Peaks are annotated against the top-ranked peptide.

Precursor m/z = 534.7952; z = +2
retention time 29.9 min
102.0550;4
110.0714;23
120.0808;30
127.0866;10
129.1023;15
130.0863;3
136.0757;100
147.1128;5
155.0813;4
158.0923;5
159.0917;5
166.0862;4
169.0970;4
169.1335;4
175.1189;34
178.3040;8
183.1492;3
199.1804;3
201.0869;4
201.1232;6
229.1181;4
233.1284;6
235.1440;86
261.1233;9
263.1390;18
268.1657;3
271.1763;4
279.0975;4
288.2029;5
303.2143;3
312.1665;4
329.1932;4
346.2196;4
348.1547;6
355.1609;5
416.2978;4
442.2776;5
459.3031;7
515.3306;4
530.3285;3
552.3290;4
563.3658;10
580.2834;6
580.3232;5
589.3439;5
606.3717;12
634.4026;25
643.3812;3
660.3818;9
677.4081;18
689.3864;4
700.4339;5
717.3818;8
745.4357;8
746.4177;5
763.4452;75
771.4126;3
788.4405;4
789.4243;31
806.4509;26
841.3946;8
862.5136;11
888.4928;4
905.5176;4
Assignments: 102.06 is immonium E, 120.08 is immonium F, 136.08 is immonium Y, 158.09 is y1-NH3, 175.12 is y1, 201.09 is EA internal, 201.12 is VE-CO internal, 229.12 is VE internal, 235.14 is a2, 263.14 is b2, 329.19 is y2-NH3, 346.22 is y2, 348.15 is EAF internal, 442.28 is y3-NH3, 459.30 is y3, 589.34 is y4-NH3, 606.37 is y4, 660.38 is y5-NH3, 677.41 is y5, 788.44 is y6-H2O, 789.42 is y6-NH3, 806.45 is y6, 888.49 is y7-NH3, 905.52 is y7
Rank 1: YVEAFLK(+43.01)R [probable, 90%]
Modifications: carbamylation on K7
Cleavages seen: 7 of 7
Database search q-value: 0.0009
Species: Scylla paramamosain
Residues whose order the peaks leave open: none

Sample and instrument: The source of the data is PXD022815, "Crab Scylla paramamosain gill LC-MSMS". The sample was taken from Scylla paramamosain. Cleaved with trypsin. MS2 spectra: HCD, acquired on Orbitrap Fusion Lumos.